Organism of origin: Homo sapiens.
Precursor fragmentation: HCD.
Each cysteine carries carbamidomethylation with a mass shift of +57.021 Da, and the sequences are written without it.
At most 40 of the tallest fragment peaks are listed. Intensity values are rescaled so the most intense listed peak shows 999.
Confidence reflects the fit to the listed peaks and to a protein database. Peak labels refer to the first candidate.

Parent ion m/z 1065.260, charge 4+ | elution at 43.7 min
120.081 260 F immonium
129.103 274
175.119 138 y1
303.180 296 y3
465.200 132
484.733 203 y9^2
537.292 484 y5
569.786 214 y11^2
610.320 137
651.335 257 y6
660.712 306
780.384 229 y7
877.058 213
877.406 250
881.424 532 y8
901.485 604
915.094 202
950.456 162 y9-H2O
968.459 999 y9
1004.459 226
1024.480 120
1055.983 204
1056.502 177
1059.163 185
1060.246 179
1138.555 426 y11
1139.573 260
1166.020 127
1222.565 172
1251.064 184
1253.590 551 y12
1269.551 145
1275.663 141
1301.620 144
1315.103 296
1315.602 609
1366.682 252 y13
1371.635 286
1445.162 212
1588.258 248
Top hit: (carb)-KARNIRLSEAACEDEDSASEGLGELFLDGLSTENPHGAR - 90%
PTMs: carbamylation on the N-terminus | Molecular formula: C175H281N55O67S | Bonds covered: 10 of 38 | From protein: Tetratricopeptide repeat protein 4 (TTC4, O95801) | Protein's organism: Homo sapiens | Observed mass: 4257.011 Da | Order not shown by the fragments: K1-F26, G29-L30, P35-H36, G37-A38